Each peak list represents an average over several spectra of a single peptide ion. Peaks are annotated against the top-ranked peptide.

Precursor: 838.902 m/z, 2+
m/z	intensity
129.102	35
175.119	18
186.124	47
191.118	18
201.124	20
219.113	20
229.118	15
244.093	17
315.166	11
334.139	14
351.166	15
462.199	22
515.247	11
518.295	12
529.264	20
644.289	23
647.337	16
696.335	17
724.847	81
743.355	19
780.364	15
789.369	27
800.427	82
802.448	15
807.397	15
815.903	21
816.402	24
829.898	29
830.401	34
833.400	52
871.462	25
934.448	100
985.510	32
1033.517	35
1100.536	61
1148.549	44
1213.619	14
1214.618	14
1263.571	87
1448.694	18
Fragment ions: 175.12 (y1), 186.12 (int(GK)), 201.12 (a2), 229.12 (b2), 315.17 (int(EGK)), 518.30 (y4), 529.26 (b5), 644.29 (b6), 647.34 (y5), 696.34 (y12²⁺), 724.85 (y13²⁺), 743.36 (b7), 780.36 (y14-H2O²⁺), 789.37 (y14²⁺), 829.90 (precursor-H2O²⁺), 830.40 (precursor-H2O²⁺+i), 833.40 (y7), 934.45 (y8), 1033.52 (y9), 1148.55 (y10), 1263.57 (y11), 1448.69 (y13)
Best hit: VEGKDDVTGEELTT[Formyl]R
Reliability: uncertain, 50%
Also possible: VEGKDDVTGEELT[Formyl]TR, uncertain, 50%
These differ only in where the modification sits.

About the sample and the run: Taxon: Escherichia coli. The fragmentation method was HCD.